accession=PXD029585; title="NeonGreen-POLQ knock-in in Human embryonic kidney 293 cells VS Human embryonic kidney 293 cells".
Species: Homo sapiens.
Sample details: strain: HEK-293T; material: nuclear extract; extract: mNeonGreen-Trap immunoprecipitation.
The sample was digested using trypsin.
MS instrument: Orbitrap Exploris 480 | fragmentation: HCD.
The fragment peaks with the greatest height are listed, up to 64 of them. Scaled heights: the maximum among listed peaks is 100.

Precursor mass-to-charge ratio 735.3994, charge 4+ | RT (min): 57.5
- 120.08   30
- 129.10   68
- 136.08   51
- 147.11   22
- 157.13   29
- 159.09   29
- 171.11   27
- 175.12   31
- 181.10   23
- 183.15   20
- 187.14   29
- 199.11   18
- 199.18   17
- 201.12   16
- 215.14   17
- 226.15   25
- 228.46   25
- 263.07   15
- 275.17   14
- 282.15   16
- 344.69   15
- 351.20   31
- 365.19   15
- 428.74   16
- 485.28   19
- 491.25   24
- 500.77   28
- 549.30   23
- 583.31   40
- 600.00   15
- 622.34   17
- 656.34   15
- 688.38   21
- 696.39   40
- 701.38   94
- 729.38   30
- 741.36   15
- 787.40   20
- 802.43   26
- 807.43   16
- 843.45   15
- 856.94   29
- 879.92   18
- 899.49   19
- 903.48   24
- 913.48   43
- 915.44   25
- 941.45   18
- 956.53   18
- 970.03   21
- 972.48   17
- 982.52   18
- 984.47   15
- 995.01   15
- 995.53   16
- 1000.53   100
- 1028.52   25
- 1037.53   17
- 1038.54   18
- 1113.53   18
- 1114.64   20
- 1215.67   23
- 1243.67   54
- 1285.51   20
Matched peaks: 147.11 (y1 +K), 275.17 (y2 +Q), 491.25 (y4 +SE), 701.38 (y6 +PI), 351.20 (y6^2+), 802.43 (y7 +T), 903.48 (y8 +T), 1000.53 (y9 +P), 500.77 (y9^2+), 226.15 (b2 +KP), 688.38 (b6), 344.69 (b6^2+), 1114.64 (b10), 1243.67 (b11 +E), 622.34 (b11^2+), 856.94 (b15^2+), 913.48 (b16^2+ +I), 970.03 (b17^2+ +L), 129.10 (y1-H2O), 982.52 (y9-H2O), 549.30 (b10-NH3^2+), 1215.67 (b22-H2O^2+), 171.11 (int(PT-CO)), 181.10 (int(PT-H2O)), 199.11 (int(PT)), 201.12 (int(IS)), 583.31 (int(PKDEI)), 696.39 (int(PKDEIL))
Leading candidate: KPLPDHVS[+27.9949]IVEPKDEILPTTPISEQK (0.85)
Modifications: formylation on S8
Error: -0.5 ppm
Share of listed intensity explained: 55%
Backbone bonds with an ion: 13 of 25
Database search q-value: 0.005
Protein match: Small ribosomal subunit protein uS3 (RPS3, P23396)
Residues: 202-227
Taxon: Homo sapiens
Observed mass: 2937.568 Da
Residues the ladder does not order: K1-P2, L3-H6, V7-V10, P12-E15, P21-I22, S23-E24